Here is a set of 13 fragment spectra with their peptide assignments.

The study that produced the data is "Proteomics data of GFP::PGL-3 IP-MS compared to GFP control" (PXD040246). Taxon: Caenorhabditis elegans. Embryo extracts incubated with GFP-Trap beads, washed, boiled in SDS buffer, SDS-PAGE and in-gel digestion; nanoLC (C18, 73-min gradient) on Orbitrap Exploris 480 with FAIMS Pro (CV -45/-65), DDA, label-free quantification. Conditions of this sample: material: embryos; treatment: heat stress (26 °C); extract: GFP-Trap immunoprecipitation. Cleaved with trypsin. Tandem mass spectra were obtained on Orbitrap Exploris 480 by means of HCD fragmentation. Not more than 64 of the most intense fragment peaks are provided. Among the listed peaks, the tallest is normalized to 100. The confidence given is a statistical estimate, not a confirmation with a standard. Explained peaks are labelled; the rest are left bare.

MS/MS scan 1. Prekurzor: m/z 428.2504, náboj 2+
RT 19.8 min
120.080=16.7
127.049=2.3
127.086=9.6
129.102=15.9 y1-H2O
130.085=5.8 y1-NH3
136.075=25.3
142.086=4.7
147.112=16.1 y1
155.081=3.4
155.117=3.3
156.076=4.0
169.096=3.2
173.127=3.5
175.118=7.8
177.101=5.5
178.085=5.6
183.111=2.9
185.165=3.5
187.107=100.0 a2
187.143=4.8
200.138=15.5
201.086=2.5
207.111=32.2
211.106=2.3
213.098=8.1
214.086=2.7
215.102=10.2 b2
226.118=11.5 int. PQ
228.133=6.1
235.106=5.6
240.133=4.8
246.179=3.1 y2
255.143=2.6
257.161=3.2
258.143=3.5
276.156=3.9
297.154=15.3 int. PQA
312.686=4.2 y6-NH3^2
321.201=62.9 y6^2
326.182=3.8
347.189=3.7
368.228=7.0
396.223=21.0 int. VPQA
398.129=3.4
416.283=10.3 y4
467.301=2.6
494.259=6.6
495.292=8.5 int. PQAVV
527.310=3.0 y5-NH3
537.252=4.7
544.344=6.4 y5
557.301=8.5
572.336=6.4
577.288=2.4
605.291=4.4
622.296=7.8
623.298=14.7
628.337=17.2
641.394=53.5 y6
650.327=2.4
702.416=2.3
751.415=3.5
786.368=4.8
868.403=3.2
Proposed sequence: DVPQAVVK
P(correct): 98%
Formula: C38H66N10O12 | Precursor mass error: +0.1 ppm | Backbone bonds with an ion: 5 of 7 | Organism: Caenorhabditis elegans

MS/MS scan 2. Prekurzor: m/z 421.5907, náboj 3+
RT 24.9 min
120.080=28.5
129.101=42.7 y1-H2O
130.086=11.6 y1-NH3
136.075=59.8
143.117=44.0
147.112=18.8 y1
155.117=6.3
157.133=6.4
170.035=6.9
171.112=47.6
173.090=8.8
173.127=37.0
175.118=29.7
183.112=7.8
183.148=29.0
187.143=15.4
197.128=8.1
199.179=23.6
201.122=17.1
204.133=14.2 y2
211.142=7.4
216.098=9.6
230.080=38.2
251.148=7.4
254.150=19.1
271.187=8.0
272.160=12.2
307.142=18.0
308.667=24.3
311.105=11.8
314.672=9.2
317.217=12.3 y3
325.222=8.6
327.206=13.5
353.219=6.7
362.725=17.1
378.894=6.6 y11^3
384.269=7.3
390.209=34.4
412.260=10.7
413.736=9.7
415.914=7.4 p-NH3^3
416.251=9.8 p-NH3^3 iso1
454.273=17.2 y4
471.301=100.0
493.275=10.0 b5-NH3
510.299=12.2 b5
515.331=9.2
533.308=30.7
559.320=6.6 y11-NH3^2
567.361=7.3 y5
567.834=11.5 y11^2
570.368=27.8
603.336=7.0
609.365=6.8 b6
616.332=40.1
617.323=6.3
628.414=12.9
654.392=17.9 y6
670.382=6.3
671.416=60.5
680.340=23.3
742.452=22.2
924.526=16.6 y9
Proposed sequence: KPIGNVSLHIGK
P(correct): 90%
Formula: C57H99N17O15 | Precursor mass error: -0.3 ppm | Backbone bonds with an ion: 9 of 11 | Organism: Caenorhabditis elegans

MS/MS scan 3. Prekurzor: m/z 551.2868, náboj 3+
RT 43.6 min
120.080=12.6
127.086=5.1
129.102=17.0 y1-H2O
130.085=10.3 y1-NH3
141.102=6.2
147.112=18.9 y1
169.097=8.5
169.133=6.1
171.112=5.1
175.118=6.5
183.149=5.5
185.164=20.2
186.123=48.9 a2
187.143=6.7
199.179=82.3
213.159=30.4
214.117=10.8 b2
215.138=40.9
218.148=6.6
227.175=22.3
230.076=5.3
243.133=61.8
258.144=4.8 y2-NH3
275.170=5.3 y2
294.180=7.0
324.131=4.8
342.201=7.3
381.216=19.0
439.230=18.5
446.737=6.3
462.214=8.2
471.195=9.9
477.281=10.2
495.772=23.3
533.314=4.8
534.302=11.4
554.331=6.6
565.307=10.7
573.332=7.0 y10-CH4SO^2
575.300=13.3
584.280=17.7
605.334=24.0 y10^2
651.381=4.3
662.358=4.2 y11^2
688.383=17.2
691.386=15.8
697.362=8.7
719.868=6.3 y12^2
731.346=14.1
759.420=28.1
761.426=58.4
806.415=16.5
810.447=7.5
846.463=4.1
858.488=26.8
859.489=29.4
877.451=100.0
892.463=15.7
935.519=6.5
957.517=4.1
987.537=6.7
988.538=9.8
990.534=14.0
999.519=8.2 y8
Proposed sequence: NVDNPLDLM[Oxidation]HLVQK
P(correct): 90%
Formula: C71H118N20O23S | Precursor mass error: -0.8 ppm | Backbone bonds with an ion: 6 of 13

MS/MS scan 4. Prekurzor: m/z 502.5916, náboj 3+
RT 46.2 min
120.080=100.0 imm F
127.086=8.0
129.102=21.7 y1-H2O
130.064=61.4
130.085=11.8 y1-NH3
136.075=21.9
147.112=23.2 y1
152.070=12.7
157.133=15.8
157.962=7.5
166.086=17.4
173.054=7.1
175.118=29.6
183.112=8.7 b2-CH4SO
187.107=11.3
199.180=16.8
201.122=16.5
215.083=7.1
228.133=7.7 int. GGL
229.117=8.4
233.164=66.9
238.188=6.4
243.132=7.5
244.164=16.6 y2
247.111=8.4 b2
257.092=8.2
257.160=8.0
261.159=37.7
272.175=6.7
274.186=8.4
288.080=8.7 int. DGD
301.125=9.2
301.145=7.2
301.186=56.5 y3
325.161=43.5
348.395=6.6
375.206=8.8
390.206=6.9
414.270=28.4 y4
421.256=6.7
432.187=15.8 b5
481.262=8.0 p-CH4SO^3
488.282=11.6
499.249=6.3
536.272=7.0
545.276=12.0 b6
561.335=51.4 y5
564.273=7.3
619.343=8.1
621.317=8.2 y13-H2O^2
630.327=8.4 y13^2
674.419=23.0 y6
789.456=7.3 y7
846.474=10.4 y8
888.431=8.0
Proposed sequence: VM[Oxidation]AGGLDGDIFIGPK
P(correct): 99%
Formula: C67H108N16O21S | Precursor mass error: -4.4 ppm | Backbone bonds with an ion: 11 of 14 | Organism: Caenorhabditis elegans

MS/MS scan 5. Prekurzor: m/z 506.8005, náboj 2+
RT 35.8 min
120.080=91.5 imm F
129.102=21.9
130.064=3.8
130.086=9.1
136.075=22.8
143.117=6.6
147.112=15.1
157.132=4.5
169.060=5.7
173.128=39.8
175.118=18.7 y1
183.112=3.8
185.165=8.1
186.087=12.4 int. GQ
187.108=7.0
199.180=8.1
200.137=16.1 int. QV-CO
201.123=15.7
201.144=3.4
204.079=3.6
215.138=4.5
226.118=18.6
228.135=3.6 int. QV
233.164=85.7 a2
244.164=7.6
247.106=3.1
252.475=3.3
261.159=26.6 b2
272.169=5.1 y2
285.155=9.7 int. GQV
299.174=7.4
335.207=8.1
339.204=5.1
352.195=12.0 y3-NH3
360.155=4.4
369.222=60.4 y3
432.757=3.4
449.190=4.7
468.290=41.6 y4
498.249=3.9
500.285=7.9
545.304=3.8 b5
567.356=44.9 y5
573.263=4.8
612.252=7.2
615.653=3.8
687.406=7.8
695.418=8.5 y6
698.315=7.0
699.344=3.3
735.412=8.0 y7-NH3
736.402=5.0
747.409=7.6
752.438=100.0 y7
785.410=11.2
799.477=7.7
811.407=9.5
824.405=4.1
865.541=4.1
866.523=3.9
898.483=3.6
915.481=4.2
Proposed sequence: FLGQVVPPR
P(correct): 99%
Formula: C48H77N13O11 | Precursor mass error: -0.1 ppm | Backbone bonds with an ion: 7 of 8 | Organism: Caenorhabditis elegans

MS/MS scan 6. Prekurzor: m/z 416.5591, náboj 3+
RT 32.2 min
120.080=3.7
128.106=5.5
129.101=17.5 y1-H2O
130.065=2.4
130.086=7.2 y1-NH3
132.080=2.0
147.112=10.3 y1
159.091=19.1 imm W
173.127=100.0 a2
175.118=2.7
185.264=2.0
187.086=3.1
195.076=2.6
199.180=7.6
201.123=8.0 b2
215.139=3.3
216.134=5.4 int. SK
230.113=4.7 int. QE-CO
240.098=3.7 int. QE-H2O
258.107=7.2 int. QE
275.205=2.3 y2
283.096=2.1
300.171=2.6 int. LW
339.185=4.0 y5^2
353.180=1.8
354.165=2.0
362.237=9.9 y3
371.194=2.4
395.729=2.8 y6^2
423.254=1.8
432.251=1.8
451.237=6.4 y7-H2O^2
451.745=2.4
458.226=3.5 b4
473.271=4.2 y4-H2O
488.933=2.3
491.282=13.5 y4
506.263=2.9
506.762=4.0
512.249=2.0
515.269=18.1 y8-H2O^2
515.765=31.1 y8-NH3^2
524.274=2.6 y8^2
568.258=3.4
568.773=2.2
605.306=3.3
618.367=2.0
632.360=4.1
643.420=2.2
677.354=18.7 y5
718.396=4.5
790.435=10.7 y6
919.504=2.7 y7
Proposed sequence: SIQELWESKK
P(correct): 99%
Formula: C56H90N14O18 | Precursor mass error: -0.2 ppm | Backbone bonds with an ion: 8 of 9 | Organism: Caenorhabditis elegans

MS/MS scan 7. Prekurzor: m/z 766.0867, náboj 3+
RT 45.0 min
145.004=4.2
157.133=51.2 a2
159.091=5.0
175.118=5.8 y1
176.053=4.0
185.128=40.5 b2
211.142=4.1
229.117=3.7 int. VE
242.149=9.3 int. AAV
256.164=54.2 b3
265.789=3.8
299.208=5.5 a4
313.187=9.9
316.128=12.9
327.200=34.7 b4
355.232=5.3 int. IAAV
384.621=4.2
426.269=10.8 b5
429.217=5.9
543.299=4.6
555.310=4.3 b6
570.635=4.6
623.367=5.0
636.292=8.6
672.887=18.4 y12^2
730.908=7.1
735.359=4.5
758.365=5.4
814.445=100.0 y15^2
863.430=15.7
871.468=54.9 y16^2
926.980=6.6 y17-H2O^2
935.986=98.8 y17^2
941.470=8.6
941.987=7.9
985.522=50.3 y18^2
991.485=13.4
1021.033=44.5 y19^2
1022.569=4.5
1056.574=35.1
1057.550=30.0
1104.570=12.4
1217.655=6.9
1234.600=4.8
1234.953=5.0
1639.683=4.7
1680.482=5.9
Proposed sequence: AIAAVENPADVVVVSARPYAQR
P(correct): 90%
Formula: C101H166N30O31 | Precursor mass error: +2.1 ppm | Backbone bonds with an ion: 8 of 21 | Organism: Caenorhabditis elegans

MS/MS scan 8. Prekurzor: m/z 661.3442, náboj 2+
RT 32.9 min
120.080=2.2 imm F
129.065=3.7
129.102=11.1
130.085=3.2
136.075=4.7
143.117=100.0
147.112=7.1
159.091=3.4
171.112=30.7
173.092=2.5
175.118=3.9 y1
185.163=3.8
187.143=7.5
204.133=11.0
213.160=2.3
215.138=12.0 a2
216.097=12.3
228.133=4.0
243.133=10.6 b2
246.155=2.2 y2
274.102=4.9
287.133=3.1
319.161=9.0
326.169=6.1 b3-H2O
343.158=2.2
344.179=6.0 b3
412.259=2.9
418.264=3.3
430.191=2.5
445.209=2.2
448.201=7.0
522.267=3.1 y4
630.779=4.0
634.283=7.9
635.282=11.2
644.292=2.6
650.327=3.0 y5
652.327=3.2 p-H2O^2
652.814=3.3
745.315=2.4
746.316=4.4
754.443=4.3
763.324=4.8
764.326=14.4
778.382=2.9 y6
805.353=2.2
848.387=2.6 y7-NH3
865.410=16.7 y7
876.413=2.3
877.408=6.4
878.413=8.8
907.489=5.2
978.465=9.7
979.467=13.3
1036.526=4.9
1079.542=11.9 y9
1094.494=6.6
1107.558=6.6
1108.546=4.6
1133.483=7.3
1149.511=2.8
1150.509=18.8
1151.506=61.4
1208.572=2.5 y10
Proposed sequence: IETISQQFEAR
P(correct): 99%
Formula: C57H92N16O20 | Precursor mass error: +4.9 ppm | Backbone bonds with an ion: 9 of 10 | Organism: Caenorhabditis elegans

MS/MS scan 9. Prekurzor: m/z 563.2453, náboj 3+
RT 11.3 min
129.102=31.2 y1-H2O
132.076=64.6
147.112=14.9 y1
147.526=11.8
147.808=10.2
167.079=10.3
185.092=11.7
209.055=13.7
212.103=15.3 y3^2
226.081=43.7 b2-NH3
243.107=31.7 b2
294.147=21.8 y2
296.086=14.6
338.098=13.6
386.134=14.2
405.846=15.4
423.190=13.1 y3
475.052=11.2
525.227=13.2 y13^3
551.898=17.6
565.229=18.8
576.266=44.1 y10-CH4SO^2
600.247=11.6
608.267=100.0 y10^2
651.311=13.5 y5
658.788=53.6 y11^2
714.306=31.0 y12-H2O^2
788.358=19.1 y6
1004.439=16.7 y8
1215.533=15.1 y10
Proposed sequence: NQETPNSEHDIEM[Oxidation]K
P(correct): 99%
Formula: C67H106N20O29S | Precursor mass error: -0.9 ppm | Backbone bonds with an ion: 10 of 13 | Organism: Caenorhabditis elegans

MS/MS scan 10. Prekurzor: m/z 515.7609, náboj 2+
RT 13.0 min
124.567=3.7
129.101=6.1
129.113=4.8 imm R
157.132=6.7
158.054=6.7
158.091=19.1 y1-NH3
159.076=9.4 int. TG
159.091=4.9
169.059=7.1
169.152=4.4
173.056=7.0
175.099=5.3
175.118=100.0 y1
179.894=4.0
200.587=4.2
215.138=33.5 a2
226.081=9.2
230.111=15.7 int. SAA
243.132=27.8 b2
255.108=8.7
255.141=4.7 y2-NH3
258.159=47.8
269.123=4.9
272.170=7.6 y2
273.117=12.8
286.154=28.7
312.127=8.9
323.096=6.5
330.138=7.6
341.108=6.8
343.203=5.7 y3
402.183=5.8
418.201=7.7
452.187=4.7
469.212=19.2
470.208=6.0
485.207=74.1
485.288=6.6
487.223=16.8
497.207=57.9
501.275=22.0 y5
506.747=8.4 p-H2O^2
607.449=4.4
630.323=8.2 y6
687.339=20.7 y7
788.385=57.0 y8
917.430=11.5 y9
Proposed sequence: LETGESAAPR
P(correct): 99%
Formula: C42H71N13O17 | Precursor mass error: -1.8 ppm | Backbone bonds with an ion: 8 of 9 | Organism: Caenorhabditis elegans

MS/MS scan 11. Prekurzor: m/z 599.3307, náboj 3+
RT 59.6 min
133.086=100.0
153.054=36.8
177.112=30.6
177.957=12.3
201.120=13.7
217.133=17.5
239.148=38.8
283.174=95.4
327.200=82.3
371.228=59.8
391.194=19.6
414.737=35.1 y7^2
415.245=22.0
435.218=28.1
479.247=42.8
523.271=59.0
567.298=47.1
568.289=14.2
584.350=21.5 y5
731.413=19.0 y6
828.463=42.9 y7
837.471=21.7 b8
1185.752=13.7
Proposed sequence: VPITPSIEMPFAQIPR
P(correct): 90%
Formula: C83H134N20O22S | Precursor mass error: +0.0 ppm | Backbone bonds with an ion: 4 of 15 | Organism: Caenorhabditis elegans

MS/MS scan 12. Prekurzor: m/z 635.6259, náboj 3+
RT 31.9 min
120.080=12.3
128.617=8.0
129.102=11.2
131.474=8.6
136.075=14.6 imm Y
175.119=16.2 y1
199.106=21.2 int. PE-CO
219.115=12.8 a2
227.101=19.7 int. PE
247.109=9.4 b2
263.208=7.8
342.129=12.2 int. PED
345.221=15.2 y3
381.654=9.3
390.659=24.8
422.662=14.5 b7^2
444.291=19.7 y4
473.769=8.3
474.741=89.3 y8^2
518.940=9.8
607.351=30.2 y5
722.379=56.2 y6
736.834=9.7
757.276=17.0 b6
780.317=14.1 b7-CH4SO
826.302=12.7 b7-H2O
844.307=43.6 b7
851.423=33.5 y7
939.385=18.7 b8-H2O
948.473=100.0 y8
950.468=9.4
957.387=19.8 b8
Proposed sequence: M[Oxidation]VEEHDSIPEDYVVAR
P(correct): 99%
Formula: C81H125N21O30S | Precursor mass error: -3.3 ppm | Backbone bonds with an ion: 10 of 15 | Organism: Caenorhabditis elegans

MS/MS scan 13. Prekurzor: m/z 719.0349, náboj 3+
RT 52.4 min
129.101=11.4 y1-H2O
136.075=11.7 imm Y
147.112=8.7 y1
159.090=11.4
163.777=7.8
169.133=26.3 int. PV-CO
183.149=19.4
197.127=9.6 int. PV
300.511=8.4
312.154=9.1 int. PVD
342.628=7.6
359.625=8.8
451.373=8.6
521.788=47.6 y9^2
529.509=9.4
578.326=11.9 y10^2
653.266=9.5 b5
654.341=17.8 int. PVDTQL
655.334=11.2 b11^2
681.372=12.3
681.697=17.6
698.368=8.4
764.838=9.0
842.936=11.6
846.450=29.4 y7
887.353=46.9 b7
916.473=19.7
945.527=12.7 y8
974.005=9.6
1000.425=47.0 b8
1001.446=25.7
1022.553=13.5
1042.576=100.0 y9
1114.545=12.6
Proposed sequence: YKDMDYAILPVDTQLIEK
P(correct): 90%
Formula: C98H155N21O31S | Precursor mass error: -4.2 ppm | Backbone bonds with an ion: 7 of 17 | Organism: Caenorhabditis elegans